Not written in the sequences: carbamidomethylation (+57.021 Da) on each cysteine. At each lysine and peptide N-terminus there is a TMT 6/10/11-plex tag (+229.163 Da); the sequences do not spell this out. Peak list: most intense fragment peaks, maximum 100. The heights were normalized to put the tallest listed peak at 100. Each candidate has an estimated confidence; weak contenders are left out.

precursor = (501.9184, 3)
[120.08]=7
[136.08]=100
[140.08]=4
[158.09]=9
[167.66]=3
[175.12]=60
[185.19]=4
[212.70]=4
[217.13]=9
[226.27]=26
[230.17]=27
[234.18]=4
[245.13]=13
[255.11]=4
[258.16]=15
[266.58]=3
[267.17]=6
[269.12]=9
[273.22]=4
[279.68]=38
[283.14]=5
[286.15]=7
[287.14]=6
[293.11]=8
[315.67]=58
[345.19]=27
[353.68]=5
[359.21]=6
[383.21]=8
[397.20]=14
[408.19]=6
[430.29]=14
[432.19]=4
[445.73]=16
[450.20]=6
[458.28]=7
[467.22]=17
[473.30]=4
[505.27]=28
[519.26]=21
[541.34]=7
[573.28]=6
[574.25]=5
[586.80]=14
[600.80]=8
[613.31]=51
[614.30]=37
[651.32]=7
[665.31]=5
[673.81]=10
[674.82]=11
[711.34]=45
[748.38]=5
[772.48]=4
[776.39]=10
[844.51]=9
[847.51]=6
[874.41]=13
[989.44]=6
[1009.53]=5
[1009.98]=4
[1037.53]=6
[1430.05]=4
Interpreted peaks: 120.08 imm F, 136.08 imm Y, 158.09 y1-17, 175.12 y1, 217.13 int. PF-28, 230.17 whole tag, 245.13 int. PF, 258.16 b2^2, 286.15 y2-18, 287.14 y2-17, 293.11 int. YE, 315.67 b3^2, 359.21 b1, 397.20 b4^2, 408.19 int. YPF, 445.73 b5^2, 450.20 y3-17, 467.22 y3, 519.26 b6^2, 573.28 y8^2, 600.80 b7^2, 613.31 b3-17, 614.30 y4, 665.31 b8^2, 711.34 y5, 776.39 b4-17, 874.41 y6, 989.44 y7, 1009.53 a6, 1037.53 b6
First choice: ERDYPFYER
Chance of being right: 99%
Calculated mass: 1502.7357 Da
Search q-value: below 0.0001
Organism: Homo sapiens
Order not shown by the fragments: none

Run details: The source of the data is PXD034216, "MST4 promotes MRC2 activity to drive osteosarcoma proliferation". Material from Homo sapiens was analysed. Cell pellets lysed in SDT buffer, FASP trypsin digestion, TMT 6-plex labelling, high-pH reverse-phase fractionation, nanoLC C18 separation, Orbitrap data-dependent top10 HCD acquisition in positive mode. Sample conditions: strain: SaOS-2; material: osteosarcoma cells; tmt mix: MST4 overexpression and empty vector control, three replicates each. Protease used: trypsin. Acquired on Orbitrap Fusion with HCD.